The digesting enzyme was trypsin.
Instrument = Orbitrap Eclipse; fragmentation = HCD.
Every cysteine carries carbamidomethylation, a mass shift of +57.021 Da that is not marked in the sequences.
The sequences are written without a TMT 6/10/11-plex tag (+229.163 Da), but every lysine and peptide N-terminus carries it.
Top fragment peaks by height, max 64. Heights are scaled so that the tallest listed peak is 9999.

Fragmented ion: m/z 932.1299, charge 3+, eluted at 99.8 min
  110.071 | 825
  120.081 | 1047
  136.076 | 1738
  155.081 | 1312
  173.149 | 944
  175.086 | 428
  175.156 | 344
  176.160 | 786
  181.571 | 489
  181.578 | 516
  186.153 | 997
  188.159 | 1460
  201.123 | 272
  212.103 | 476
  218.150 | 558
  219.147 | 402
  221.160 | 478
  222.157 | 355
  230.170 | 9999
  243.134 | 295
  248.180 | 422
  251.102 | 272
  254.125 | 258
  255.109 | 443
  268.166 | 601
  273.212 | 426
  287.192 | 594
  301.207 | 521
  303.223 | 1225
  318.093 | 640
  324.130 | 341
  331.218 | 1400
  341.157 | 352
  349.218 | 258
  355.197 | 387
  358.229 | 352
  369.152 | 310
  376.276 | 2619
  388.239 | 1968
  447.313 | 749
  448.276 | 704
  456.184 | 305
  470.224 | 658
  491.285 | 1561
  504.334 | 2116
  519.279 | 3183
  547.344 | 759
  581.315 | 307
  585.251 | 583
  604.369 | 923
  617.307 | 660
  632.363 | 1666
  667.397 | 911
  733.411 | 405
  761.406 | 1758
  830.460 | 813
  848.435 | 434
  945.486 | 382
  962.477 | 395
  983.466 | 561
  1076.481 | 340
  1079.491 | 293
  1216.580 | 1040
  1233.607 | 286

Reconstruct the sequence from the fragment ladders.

The 3+ precursor ion, m/z 932.1299, has neutral mass 2793.368 Da.

y ladder, read from the C-terminal end, beginning with water plus a proton (19.018):
y1 376.276: +357.258 = K(+229.16)
y2 447.313: +71.037 = A
y3 504.334: +57.021 = G
y4 667.397: +163.063 = Y
y5 830.460: +163.063 = Y
y6 945.486: +115.026 = D
Difference between MH+ and the last y ion: 1848.89 = unidentified residues

b ions: N-terminus first, starting mass one proton (1.007):
b1 331.218: +330.211 = T with the terminal +229.16
b2 388.239: +57.021 = G
b3 519.279: +131.040 = M
b4 632.363: +113.084 = L/I
b5 761.406: +129.043 = E
b6 848.435: +87.029 = S
b7 962.477: +114.042 = N
b9 1233.607: +271.130 = possibly D + R

Joining the ladders at b 1233.607 and y 945.486: 616.29 = unidentified residues

What the steps support is TGMLESN{271.130}{616.29}DYYGAK; they leave the rest open. Read L as L or I.

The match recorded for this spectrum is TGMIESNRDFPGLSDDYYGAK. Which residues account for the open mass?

- RD: calculated 271.128, observed 271.130
- FPGLSD: calculated 616.286, observed 616.29
Peptide mass: 2793.369 Da (calculated).

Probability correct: 99%
Annotated peaks: 376.28 = y1+ +K | 447.31 = y2+ +A | 504.33 = y3+ +G | 667.40 = y4+ +Y | 830.46 = y5+ +Y | 945.49 = y6+ +D | 331.22 = b1+ +T | 388.24 = b2+ +G | 519.28 = b3+ +M | 632.36 = b4+ +I | 761.41 = b5+ +E | 848.44 = b6+ +S | 962.48 = b7+ +N | 1233.61 = b9+ +RD | 617.31 = b9++ | 1216.58 = b9-NH3+ | 303.22 = a1+ | 491.29 = a3+ | 604.37 = a4+ | 733.41 = a5+ | 155.08 = PG internal | 201.12 = LS internal | 243.13 = IE internal | 268.17 = PGL internal | 318.09 = SDD internal | 355.20 = PGLS internal | 470.22 = PGLSD internal | 585.25 = PGLSDD internal | 120.08 = immonium F | 136.08 = immonium Y | 230.17 = intact tag